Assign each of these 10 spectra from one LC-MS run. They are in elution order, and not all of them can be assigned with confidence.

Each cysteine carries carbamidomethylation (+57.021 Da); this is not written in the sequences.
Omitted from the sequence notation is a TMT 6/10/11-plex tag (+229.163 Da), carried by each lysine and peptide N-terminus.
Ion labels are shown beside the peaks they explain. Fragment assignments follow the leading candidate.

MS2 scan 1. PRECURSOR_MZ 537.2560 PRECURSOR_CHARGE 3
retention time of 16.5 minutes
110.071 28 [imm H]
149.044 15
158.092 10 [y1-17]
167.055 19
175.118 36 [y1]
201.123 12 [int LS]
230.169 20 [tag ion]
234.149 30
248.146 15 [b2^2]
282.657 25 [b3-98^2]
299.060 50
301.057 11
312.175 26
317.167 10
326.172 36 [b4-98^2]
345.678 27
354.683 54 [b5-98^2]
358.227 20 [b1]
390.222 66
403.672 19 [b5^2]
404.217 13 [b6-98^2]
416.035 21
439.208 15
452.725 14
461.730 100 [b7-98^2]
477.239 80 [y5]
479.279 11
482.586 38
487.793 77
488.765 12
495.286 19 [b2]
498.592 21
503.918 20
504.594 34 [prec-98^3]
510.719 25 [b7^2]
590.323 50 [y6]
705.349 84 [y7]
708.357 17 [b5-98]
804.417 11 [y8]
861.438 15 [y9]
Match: QHS[Phospho]SGVDLSGSAR
Chance of being right: 85%
Lower-ranked matches: QHSS[Phospho]GVDLSGSAR (10%)
Chemical formula: C59[13C]4H106N20[15N]O26P
Backbone bonds with an ion: 8 of 12

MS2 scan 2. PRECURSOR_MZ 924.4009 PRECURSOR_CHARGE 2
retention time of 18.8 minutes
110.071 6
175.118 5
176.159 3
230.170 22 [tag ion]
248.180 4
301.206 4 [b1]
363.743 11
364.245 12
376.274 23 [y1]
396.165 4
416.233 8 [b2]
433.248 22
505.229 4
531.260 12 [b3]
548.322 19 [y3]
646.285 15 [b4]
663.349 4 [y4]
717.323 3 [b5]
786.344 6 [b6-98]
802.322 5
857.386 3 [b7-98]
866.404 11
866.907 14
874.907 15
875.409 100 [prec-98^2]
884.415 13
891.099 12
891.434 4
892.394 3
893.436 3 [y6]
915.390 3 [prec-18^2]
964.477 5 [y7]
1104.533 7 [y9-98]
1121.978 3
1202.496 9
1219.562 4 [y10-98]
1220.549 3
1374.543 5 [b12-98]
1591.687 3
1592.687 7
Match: ADDDAS[Phospho]ATEDGDK
Chance of being right: 99%
Chemical formula: C65[13C]8H117N16[15N]2O35P
Backbone bonds with an ion: 10 of 12

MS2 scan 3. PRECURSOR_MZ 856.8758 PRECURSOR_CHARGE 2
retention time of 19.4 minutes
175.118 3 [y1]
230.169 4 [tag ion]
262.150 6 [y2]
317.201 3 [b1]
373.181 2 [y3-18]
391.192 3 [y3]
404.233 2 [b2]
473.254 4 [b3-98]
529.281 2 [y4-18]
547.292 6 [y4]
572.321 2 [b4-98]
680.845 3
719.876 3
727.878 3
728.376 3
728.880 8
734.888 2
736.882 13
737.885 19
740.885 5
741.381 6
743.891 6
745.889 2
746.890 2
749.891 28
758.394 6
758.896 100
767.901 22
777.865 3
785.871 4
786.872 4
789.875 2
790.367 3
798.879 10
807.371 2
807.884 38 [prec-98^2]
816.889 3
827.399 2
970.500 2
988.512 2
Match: SSS[Phospho]VTS[Phospho]IDRESR
Chance of being right: 55%
Lower-ranked matches: SSS[Phospho]VT[Phospho]SIDRESR (25%); SSSVT[Phospho]S[Phospho]IDRESR (5%)

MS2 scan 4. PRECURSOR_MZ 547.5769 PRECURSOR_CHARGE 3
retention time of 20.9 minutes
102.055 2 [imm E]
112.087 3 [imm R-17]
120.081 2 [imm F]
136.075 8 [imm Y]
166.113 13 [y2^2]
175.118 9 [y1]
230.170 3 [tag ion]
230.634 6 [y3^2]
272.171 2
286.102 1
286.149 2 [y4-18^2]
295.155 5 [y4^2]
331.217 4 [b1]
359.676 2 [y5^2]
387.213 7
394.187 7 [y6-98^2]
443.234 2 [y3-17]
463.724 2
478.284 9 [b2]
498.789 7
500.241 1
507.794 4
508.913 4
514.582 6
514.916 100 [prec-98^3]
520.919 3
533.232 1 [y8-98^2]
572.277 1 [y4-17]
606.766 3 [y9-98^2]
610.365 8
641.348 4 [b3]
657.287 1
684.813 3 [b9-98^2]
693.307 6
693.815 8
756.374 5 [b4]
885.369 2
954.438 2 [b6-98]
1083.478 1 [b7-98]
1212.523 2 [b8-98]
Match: TFYDS[Phospho]EEERR
Chance of being right: 99%
Chemical formula: C64[13C]4H103N17[15N]O27P
Backbone bonds with an ion: 9 of 9

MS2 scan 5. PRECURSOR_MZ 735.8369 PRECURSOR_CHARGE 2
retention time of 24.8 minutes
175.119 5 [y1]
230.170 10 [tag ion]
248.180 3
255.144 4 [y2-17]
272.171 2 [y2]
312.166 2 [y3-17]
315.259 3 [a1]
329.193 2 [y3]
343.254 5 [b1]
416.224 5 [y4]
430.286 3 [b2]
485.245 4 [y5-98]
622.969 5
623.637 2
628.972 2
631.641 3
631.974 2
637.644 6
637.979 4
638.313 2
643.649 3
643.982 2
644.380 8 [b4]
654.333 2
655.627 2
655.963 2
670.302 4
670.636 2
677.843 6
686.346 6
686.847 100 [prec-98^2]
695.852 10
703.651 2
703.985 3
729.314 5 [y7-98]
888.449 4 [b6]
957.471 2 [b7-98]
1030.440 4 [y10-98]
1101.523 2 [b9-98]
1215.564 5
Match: LSVDEDS[Phospho]SGPR
Chance of being right: 98%
Chemical formula: C54[13C]4H97N15[15N]O26P
Backbone bonds with an ion: 8 of 10

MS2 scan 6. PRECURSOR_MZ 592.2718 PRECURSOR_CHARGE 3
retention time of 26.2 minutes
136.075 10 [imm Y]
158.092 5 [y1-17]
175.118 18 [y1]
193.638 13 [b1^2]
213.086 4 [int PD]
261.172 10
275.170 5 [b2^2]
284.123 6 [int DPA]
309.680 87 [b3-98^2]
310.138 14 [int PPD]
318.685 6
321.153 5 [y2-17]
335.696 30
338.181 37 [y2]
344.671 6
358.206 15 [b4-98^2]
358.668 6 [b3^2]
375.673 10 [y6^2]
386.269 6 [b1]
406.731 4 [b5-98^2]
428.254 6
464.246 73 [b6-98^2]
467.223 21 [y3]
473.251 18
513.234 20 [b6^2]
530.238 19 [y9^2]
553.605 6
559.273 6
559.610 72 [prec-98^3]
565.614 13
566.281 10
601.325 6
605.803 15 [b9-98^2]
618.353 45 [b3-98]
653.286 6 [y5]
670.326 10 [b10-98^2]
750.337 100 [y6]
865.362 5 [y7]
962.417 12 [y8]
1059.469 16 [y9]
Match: RYS[Phospho]PPDPADEYR
Chance of being right: 99%
Chemical formula: C72[13C]4H113N19[15N]O27P
Backbone bonds with an ion: 10 of 11

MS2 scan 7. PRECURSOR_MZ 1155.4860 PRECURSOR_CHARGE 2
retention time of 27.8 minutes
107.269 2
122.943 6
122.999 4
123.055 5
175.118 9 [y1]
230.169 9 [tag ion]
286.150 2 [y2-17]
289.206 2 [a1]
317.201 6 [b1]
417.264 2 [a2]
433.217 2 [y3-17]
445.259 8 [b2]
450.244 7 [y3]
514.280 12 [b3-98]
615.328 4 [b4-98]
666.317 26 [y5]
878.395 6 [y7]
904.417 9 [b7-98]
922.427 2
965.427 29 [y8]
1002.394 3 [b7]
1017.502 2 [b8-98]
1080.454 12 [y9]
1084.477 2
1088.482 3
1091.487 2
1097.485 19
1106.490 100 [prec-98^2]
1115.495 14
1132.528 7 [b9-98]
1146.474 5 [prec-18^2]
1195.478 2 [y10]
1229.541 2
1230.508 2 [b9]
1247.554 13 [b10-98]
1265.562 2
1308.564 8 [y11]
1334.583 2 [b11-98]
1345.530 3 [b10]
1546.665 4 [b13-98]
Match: SQS[Phospho]TSSDLDDSPDSEFQR
Chance of being right: 85%
Lower-ranked matches: SQST[Phospho]SSDLDDSPDSEFQR (5%); SQSTS[Phospho]SDLDDSPDSEFQR (5%)
Chemical formula: C87[13C]4H142N24[15N]O43P
Backbone bonds with an ion: 10 of 17

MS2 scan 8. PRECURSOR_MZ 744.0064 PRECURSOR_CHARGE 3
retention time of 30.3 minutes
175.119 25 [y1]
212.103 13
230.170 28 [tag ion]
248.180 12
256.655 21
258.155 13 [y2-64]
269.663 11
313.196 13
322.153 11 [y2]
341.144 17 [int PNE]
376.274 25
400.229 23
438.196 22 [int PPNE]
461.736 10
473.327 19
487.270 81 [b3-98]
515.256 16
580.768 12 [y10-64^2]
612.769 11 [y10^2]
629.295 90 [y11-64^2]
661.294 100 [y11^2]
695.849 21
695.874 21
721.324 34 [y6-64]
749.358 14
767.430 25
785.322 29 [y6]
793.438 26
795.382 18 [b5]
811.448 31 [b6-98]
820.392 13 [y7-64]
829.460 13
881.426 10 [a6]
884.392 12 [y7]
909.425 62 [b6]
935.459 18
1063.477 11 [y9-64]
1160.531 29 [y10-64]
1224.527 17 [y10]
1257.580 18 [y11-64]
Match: STS[Phospho]PLNPPNEVGYNEM[Oxidation]R
Chance of being right: 80%
Lower-ranked matches: ST[Phospho]SPLNPPNEVGYNEM[Oxidation]R (10%); S[Phospho]TSPLNPPNEVGYNEM[Oxidation]R (10%)

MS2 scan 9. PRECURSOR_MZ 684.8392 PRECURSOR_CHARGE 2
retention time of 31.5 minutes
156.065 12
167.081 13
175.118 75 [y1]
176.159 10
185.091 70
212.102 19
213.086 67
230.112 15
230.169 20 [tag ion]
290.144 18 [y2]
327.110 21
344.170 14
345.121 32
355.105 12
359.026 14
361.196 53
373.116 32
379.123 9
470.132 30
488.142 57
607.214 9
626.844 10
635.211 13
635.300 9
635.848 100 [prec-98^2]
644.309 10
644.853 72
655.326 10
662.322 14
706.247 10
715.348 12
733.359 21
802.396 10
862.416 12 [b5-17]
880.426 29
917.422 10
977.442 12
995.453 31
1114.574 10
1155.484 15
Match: S[Phospho]LQQLAEDR
Chance of being right: 90%
Chemical formula: C51[13C]4H95N15[15N]O22P
Backbone bonds with an ion: 2 of 8

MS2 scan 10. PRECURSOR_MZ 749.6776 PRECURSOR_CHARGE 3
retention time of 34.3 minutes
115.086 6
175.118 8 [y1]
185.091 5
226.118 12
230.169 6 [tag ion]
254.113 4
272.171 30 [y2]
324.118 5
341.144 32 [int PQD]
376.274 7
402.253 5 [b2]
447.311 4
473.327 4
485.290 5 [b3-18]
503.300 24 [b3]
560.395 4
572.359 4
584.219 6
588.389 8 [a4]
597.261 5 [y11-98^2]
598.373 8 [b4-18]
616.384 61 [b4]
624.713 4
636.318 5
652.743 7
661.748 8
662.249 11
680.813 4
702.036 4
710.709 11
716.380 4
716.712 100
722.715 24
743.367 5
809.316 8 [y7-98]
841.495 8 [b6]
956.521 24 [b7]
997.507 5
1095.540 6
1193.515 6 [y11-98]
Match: ATTLPQDPSSLS[Phospho]AETS[Phospho]PR
Chance of being right: 40%
Lower-ranked matches: ATTLPQDPSSLSAET[Phospho]S[Phospho]PR (35%); ATTLPQDPSSLS[Phospho]AET[Phospho]SPR (5%); another sequence or form (20%)

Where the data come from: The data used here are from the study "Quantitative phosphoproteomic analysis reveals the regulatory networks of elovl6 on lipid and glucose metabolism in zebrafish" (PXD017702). Sample species: Danio rerio. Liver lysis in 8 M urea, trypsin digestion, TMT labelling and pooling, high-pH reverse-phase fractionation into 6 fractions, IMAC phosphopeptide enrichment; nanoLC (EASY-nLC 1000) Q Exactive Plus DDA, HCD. Sample details: material: liver; extract: IMAC phosphopeptide enrichment; tmt mix: wild type and elovl6 knockout livers. Digestion: trypsin. These are HCD spectra acquired on Q Exactive Plus.